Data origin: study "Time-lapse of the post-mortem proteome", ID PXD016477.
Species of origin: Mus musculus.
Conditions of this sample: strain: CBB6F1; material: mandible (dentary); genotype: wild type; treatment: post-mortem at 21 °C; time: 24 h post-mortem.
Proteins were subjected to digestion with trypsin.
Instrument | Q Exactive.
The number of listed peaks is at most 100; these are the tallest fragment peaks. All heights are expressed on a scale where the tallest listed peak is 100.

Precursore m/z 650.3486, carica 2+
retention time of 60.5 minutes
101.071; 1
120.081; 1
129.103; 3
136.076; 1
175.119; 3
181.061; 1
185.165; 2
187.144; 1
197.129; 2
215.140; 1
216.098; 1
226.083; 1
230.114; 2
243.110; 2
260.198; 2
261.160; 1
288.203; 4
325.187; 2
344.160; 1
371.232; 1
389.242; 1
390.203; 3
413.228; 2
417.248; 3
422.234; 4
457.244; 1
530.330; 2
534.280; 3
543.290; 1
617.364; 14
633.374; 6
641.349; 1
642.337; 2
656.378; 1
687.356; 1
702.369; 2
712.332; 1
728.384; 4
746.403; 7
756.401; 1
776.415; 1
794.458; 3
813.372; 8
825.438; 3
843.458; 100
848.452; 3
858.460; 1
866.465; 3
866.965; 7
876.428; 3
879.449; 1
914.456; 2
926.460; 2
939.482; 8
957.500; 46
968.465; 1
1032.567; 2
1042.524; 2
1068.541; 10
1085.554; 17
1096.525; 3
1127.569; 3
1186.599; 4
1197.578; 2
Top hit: LTQNPESIELR
Confidence: confident, 99%
Also possible: none close
Chemical formula: C55H94N16O20; Monoisotopic mass: 1298.6830 Da; Bonds covered: 10 of 10; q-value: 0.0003; Measured neutral mass: 1298.683 Da; Termini: one end was not made by the enzyme; Order not fixed by the main ion series: none
Annotated peaks:
175.12,y1
288.20,y2
417.25,y3
530.33,y4
617.36,y5
746.40,y6
843.46,y7
422.23,y7++
957.50,y8
1085.55,y9
543.29,y9++
1186.60,y10
215.14,b2
457.24,b4
728.38,y6-H2O
825.44,y7-H2O
413.23,y7-H2O++
939.48,y8-H2O
1068.54,y9-NH3
534.28,y9-H2O++
197.13,b2-H2O
325.19,b3-H2O
187.14,a2
641.35,parent-H2O++
230.11,int TQ
243.11,int QN
344.16,int TQN
101.07,imm Q